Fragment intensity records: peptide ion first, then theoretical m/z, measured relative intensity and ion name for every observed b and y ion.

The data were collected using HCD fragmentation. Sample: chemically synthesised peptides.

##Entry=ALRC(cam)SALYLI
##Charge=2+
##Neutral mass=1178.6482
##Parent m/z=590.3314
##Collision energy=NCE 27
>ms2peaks
132.102 [15] [y1]
245.186 [23] [y2]
386.710 [6] [b7++]
468.242 [15] [b8++]
524.784 [4] [b9++]
659.329 [8] [b6]
772.413 [48] [b7]
935.477 [100] [b8]
1048.561 [23] [b9]
//

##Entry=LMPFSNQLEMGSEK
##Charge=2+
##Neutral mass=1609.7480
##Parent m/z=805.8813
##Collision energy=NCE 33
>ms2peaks
147.113 [12] [y1]
245.132 [44] [b2]
276.155 [6] [y2]
342.185 [1] [b3]
363.187 [7] [y3]
420.209 [20] [y4]
518.242 [1] [y9++]
551.249 [30] [y5]
635.293 [2] [y11++]
680.292 [26] [y6]
683.819 [100] [y12++]
749.339 [5] [y13++]
793.376 [25] [y7]
818.387 [1] [b7]
921.435 [10] [y8]
1035.478 [18] [y9]
1122.510 [68] [y10]
1269.578 [27] [y11]
1366.631 [39] [y12]
//

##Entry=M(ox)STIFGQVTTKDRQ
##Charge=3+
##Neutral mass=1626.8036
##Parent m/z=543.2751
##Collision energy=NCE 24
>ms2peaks
147.076 [4] [y1]
235.075 [36] [b2]
273.653 [1] [y4++]
303.178 [3] [y2]
324.177 [1] [y5++]
336.122 [7] [b3]
374.701 [5] [y6++]
418.204 [2] [y3]
424.235 [4] [y7++]
449.206 [4] [b4]
488.265 [16] [y8++]
516.775 [44] [y9++]
546.299 [3] [y4]
590.309 [100] [y10++]
596.275 [1] [b5]
646.852 [41] [y11++]
647.347 [27] [y5]
663.324 [1] [b12++]
697.375 [41] [y12++]
740.891 [19] [y13++]
748.395 [6] [y6]
781.355 [1] [b7]
847.463 [2] [y7]
880.423 [1] [b8]
1032.543 [1] [y9]
1179.612 [1] [y10]
//

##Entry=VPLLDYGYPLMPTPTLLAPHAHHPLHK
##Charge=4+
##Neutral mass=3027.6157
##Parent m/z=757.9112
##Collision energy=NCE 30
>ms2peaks
147.113 [3] [y1]
284.172 [14] [y2]
310.213 [3] [b3]
488.765 [3] [y8++]
494.309 [30] [y4]
523.632 [26] [y14+++]
537.291 [11] [y9++]
538.324 [4] [b5]
572.810 [4] [y10++]
589.665 [7] [y16+++]
629.352 [11] [y11++]
631.367 [4] [y5]
633.345 [3] [y17+++]
685.894 [11] [y12++]
701.387 [4] [b6]
736.418 [11] [y13++]
758.408 [65] [b7]
768.426 [10] [y6]
784.944 [85] [y14++]
835.468 [9] [y15++]
839.464 [6] [y7]
883.994 [100] [y16++]
921.472 [88] [b8]
949.515 [17] [y17++]
1073.575 [39] [y9]
1131.609 [38] [b10]
1144.612 [14] [y10]
1257.696 [10] [y11]
1262.649 [8] [b11]
//

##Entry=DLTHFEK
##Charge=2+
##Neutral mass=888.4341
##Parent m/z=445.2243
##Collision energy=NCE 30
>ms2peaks
147.113 [29] [y1]
229.118 [30] [b2]
276.155 [7] [y2]
280.645 [12] [y4++]
330.166 [4] [b3]
331.169 [28] [y5++]
387.711 [18] [y6++]
423.224 [52] [y3]
467.225 [11] [b4]
560.283 [41] [y4]
614.293 [10] [b5]
661.330 [100] [y5]
743.336 [14] [b6]
774.414 [3] [y6]
//

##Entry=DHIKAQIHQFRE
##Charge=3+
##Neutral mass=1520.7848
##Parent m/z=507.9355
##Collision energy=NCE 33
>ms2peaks
148.060 [9] [y1]
253.093 [100] [b2]
304.162 [4] [y2]
347.188 [1] [b6++]
358.677 [26] [y5++]
366.177 [21] [b3]
403.730 [1] [b7++]
415.219 [5] [y6++]
451.230 [18] [y3]
472.259 [7] [b8++]
479.249 [4] [y7++]
514.767 [24] [y8++]
536.288 [2] [b9++]
565.309 [3] [b5]
578.815 [54] [y9++]
579.289 [63] [y4]
635.357 [36] [y10++]
693.368 [6] [b6]
716.347 [48] [y5]
806.452 [3] [b7]
829.432 [14] [y6]
957.490 [8] [y7]
1028.527 [15] [y8]
1156.622 [1] [y9]
//

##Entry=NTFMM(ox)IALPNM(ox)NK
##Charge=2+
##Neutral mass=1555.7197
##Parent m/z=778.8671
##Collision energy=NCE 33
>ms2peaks
147.113 [8] [y1]
216.098 [24] [b2]
261.156 [6] [y2]
363.166 [25] [b3]
408.191 [10] [y3]
494.207 [7] [b4]
522.234 [7] [y4]
619.287 [100] [y5]
641.242 [7] [b5]
732.371 [21] [y6]
754.326 [2] [b6]
803.408 [26] [y7]
825.363 [3] [b7]
916.492 [12] [y8]
1063.527 [6] [y9]
1194.568 [4] [y10]
1341.636 [1] [y11]
//

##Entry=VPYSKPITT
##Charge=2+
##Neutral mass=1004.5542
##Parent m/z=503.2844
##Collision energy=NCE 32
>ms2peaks
120.066 [9] [y1]
197.128 [10] [b2]
221.113 [13] [y2]
334.197 [1] [y3]
336.689 [1] [b6++]
360.192 [1] [b3]
393.231 [1] [b7++]
405.224 [1] [y7++]
431.250 [20] [y4]
443.755 [1] [b8++]
447.224 [1] [b4]
453.750 [100] [y8++]
559.345 [5] [y5]
575.319 [2] [b5]
646.377 [27] [y6]
672.372 [3] [b6]
785.456 [3] [b7]
809.440 [31] [y7]
886.503 [1] [b8]
906.493 [12] [y8]
//